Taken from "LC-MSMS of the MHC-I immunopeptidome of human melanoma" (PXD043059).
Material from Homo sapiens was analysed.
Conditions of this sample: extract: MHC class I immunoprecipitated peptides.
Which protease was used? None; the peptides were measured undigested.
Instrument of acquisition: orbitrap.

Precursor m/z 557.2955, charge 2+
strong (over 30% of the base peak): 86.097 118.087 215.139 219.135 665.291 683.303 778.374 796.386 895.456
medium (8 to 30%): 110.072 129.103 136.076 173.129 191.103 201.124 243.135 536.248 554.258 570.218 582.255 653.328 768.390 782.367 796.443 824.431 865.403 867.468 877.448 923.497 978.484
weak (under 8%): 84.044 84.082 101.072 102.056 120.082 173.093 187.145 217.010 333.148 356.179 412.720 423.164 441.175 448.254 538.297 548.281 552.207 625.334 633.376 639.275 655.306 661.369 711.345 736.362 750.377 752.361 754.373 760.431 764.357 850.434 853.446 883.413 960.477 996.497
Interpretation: IEDSHTLVTV
How sure: 99%
Modified residues: none; Formula: C48H80N12O18; Explained intensity: 68%; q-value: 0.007; From protein: FAST kinase domain-containing protein 4 (TBRG4, Q969Z0); Location: 218-227; Measured neutral mass: 1112.576 Da; Stretches of unproven order: I1-E2, D3-H5
What each peak is: y1 118.087; y2 219.135; b2 243.135; b5 582.255; b6 683.303; b7 796.386; b8 895.456; b9 996.497; y2-H2O 201.124; y8-H2O 853.446; b6-H2O 665.291; b6-H2O++ 333.148; b7-H2O 778.374; b8-H2O 877.448; b9-H2O 978.484; a2 215.139; a5 554.258; a6 655.306; a7 768.390; DSHT internal 441.175; Imm-E-H2O 84.044; Imm-L/I 86.097; Imm-E 102.056; Imm-H 110.072